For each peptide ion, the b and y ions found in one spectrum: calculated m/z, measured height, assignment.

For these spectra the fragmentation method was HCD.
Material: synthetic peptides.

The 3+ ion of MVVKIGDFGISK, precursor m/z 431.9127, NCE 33
147.113	25	y1
231.116	24	b2
234.145	69	y2
276.163	3	y5^2
330.185	3	b3
347.229	11	y3
404.250	30	y4
482.777	66	y9^2
532.311	18	y10^2
551.319	43	y5
581.845	9	y11^2
666.346	9	y6
723.367	80	y7
743.412	3	b7
836.451	100	y8
964.546	26	y9
1063.615	2	y10

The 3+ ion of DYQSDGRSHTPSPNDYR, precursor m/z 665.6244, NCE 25
279.098	2	b2
338.182	26	y2
407.156	3	b3
424.698	10	y7^2
475.222	4	y8^2
523.718	6	b9^2
567.252	2	y4
574.242	33	b10^2
664.305	4	y5
665.318	31	y11^2
666.284	100	b12^2
693.829	4	y12^2
751.337	4	y6
794.859	16	y14^2
829.346	32	b15^2
848.390	26	y7
858.888	7	y15^2
949.437	2	y8
1046.429	2	b9
1147.476	4	b10

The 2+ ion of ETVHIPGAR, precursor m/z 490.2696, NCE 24
175.119	4	y1
231.098	6	b2
303.178	2	y3
325.690	47	y6^2
330.166	1	b3
375.224	26	y7^2
400.230	100	y4
425.748	11	y8^2
467.225	24	b4
513.314	36	y5
580.309	26	b5
650.373	28	y6
749.442	6	y7